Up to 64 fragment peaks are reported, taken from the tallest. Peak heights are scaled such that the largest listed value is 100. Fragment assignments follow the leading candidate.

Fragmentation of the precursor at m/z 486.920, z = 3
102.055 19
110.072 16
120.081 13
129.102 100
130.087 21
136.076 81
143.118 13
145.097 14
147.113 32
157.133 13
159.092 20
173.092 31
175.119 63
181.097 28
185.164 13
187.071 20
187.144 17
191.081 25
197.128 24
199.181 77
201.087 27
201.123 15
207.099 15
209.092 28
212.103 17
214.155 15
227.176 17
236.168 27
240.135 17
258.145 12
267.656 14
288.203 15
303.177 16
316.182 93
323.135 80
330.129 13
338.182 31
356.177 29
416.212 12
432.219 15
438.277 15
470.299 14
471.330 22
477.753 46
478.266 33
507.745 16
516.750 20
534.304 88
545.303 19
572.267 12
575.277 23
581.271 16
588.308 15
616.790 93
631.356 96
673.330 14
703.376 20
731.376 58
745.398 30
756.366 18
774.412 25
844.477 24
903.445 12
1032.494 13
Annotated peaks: imm(E) = 102.055, y1 = 175.119, a2 = 199.181, b2 = 227.176, internal AEE = 330.129, y9-H2O(2+) = 507.745, y9(2+) = 516.750, y10-H2O(2+) = 572.267, y5 = 575.277, y10(2+) = 581.271, y11(2+) = 616.790, y12(2+) = 673.330, y6 = 703.376, b7 = 756.366, y7 = 774.412, y8 = 903.445, y9 = 1032.494
Rank 1: LIAEEEAKEEAAR (99%)
Molecular formula: C61H103N17O24
Calculated monoisotopic mass: 1457.7362 Da
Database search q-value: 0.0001
Protein match: Eukaryotic translation initiation factor 5B (EIF5B, D8LKY1)
Location: 184-196
Protein's organism: Ectocarpus siliculosus
Precursor neutral mass: 1457.738 Da

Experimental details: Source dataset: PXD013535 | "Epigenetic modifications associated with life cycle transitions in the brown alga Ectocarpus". Source species: Ectocarpus siliculosus. Conditions of this sample: strain: Ec32; material: histones from isolated nuclei; extract: acid-extracted histones, SDS-PAGE gel band, protease digest. The protein sample was treated with trypsin for digestion. Setup: Q Exactive HF-X, HCD.